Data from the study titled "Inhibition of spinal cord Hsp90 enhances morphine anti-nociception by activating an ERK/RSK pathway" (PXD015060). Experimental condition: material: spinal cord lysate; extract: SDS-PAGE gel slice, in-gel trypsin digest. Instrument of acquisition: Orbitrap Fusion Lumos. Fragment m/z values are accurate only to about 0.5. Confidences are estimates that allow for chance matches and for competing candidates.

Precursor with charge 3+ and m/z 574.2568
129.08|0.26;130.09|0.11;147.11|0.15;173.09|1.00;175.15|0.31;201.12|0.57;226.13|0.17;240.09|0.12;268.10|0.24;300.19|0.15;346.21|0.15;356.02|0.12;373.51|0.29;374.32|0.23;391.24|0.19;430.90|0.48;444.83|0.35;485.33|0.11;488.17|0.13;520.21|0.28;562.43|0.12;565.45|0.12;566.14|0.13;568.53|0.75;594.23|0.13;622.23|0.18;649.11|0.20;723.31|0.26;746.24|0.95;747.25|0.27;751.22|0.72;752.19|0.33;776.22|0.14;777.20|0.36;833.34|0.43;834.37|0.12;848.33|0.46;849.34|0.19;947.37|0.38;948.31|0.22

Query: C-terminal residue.
Residue: arginine (R).

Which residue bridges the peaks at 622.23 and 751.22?
The spacing comes out at 128.99. That corresponds to glutamate (E), residue mass 129.04.

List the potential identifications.
(-17.03)-QRPQEEHSPEESER
Confidence: secure, 99%
Runners-up: none close

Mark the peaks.
ion	m/z
y1 +R	175.15
y3 +SE	391.24
y4 +E	520.21
y5 +E	649.11
y6 +P	746.24
y7 +S	833.34
b2 +(-17.03)-QR	268.10
b5 +PQE	622.23
b6 +E	751.22
b7²⁺ +H	444.83
b8²⁺ +S	488.17
a2	240.09
a5	594.23
a6	723.31
precursor-H2O³⁺	568.53
y6 isotope	747.25
b6 isotope	752.19
y7 isotope	834.37

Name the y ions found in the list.
y1, y3, y4, y5, y6 and y7.

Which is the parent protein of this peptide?
Large ribosomal subunit protein mL40 (Mrpl40, Q9Z2Q5), residues 100 to 113.

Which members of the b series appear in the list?
b2, b5, b6, b7 and b8.

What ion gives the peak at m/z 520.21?
The peak at m/z 520.21 comes from y4, that is, the last 4 residues (ESER), charge 1+.